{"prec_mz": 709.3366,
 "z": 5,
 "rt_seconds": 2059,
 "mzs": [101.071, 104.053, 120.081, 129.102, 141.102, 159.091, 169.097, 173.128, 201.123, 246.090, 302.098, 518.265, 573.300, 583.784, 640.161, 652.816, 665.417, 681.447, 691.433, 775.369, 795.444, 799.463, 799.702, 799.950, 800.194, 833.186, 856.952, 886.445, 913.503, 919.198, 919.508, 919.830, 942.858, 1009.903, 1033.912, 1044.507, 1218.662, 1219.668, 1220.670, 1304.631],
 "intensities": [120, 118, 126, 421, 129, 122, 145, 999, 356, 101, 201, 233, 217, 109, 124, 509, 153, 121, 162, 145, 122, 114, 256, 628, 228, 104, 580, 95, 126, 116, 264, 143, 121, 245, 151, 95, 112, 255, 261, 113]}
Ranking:
1. GALKGHVDAADMWSSNNENLQPYSAMMHGLAAR, 0.60
Precursor neutral mass: 3541.647 Da
Labelled peaks: y_8 at 886.445; y_10 at 1044.507; y_12 at 1304.631; y_12++ at 652.816; b_11++ at 518.265; b_12++ at 583.784; a_2 at 101.071; immonium M at 104.053; immonium W at 159.091

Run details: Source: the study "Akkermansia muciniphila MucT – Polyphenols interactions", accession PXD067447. The specimen is from Akkermansia muciniphila ATCC BAA-835. The sample: strain: MucT (ATCC BAA-835); material: cells; medium: basal medium; treatment: vehicle control; time: 21 h. Enzyme used for proteolysis: trypsin. Precursors were fragmented using HCD; instrument: Orbitrap Exploris 480.